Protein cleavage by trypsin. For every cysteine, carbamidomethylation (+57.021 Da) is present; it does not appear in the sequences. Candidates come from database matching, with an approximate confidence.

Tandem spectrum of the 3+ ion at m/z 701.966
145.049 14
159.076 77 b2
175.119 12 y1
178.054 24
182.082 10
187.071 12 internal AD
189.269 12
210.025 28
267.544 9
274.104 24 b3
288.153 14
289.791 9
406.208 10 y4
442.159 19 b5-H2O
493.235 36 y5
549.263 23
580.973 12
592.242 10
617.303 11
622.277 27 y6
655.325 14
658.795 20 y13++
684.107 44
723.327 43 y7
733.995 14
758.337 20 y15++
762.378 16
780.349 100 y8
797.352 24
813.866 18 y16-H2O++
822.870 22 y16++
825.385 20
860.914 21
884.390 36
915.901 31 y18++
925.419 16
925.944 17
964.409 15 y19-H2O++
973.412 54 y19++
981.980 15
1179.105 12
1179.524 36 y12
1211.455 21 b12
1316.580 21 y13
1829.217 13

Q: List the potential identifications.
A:
  SADGEEAQHGDNLGTESSGSR - 99%

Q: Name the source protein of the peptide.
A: Protein FAM91A1 (C24_LOCUS3421, A0A5S9WLU8), residues 392 to 412; it is shared, with other genes numbering 5.

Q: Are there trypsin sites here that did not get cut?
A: No.

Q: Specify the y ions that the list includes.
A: y1, y4, y5, y6, y7, y8, y12, y13, y15, y16, y18 and y19.

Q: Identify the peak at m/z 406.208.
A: The peak at m/z 406.208 is y4: the last 4 residues (SGSR), charge 1+.